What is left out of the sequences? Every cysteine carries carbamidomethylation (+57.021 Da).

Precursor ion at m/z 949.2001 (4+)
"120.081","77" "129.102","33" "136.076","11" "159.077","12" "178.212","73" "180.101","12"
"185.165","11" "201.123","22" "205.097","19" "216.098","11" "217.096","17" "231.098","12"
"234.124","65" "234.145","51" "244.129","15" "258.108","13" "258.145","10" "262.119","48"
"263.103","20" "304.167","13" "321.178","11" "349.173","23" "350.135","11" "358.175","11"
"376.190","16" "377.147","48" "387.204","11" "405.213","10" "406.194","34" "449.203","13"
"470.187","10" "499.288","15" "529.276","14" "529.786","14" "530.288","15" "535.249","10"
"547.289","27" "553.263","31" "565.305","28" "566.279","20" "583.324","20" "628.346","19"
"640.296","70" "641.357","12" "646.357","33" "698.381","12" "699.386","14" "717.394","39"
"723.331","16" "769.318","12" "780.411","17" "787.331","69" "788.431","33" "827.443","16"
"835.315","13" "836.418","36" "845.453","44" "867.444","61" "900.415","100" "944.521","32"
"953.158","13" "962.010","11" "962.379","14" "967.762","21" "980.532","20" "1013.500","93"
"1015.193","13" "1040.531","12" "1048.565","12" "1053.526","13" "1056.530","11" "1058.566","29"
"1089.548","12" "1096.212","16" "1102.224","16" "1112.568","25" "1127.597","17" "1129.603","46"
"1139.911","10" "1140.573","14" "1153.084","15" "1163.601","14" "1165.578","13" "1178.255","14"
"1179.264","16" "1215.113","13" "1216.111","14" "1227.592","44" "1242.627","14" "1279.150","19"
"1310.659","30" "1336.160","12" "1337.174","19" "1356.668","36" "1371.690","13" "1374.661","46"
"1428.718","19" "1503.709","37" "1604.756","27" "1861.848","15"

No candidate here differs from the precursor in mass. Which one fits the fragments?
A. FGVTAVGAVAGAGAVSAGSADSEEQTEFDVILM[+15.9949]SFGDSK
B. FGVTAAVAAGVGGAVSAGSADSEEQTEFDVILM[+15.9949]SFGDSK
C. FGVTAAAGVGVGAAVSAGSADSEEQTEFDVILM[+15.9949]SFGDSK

Chosen: B (FGVTAAVAAGVGGAVSAGSADSEEQTEFDVILM[+15.9949]SFGDSK). b and y ions matched to peaks: 19 for A, 25 for B and 20 for C.

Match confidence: firm, 99%
Explained peaks: 234.15 -> y2; 349.17 -> y3; 406.19 -> y4; 553.26 -> y5; 640.30 -> y6; 787.33 -> y7; 900.42 -> y8; 1013.50 -> y9; 1112.57 -> y10; 1227.59 -> y11; 1374.66 -> y12; 1503.71 -> y13; 1604.76 -> y14; 1861.85 -> y16; 205.10 -> b2; 304.17 -> b3; 405.21 -> b4; 547.29 -> b6; 646.36 -> b7; 717.39 -> b8; 788.43 -> b9; 845.45 -> b10; 944.52 -> b11; 1058.57 -> b13; 1129.60 -> b14; 129.10 -> y1-H2O; 535.25 -> y5-H2O; 723.33 -> y7-CH4SO; 769.32 -> y7-H2O; 836.42 -> y8-CH4SO; 1048.57 -> y10-CH4SO; 1163.60 -> y11-CH4SO; 1310.66 -> y12-CH4SO; 387.20 -> b4-H2O; 529.28 -> b6-H2O; 628.35 -> b7-H2O; 699.39 -> b8-H2O; 827.44 -> b10-H2O; 159.08 -> internal SA; 201.12 -> internal VT; 216.10 -> internal SAG; 231.10 -> internal TE; 244.13 -> internal TAA; 258.11 -> internal EQ; 258.15 -> internal GVT; 263.10 -> internal FD; 120.08 -> Imm-F